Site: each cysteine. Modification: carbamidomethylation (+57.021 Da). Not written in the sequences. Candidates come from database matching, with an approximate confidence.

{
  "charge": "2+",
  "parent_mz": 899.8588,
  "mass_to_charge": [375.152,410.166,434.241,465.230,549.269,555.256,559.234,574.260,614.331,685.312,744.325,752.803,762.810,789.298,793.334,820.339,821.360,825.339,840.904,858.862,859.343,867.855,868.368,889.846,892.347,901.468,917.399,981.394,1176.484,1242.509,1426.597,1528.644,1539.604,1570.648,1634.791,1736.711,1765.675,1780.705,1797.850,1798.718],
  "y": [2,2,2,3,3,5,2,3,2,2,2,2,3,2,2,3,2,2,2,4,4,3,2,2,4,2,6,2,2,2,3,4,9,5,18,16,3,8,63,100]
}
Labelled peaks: [(555.26, "y5"), (821.36, "y7 +HE"), (981.39, "y8 +C"), (1539.60, "y13"), (559.23, "b5"), (434.24, "y4-CH4SO"), (917.40, "y8-CH4SO"), (1176.48, "y10-CH4SO"), (789.30, "b13-H2O 2+"), (867.86, "p-CH4SO 2+"), (1798.72, "p")]
Best hit: CVNGQCVCHEGFM(ox)GK
Estimated confidence: 0.90
Modifications: oxidation on M13; Molecular formula: C71H111N23O24S4; Monoisotopic mass: 1797.7055 Da; Explained intensity: 44%; Cleavages seen: 5 of 14; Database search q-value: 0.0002; Protein: Tenascin (TNC, P24821); Protein positions: 542-556; Residues the ladder does not order: C1-V2, N3-Q5, C6-V7, H9-E10, G11-K15

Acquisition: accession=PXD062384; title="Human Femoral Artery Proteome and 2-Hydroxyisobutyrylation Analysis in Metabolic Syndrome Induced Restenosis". Material from Homo sapiens was analysed. For digestion, trypsin was used. Acquisition was done on timsTOF Pro. Multiply charged fragments may be listed at their singly charged m/z, since the data were charge-deconvoluted.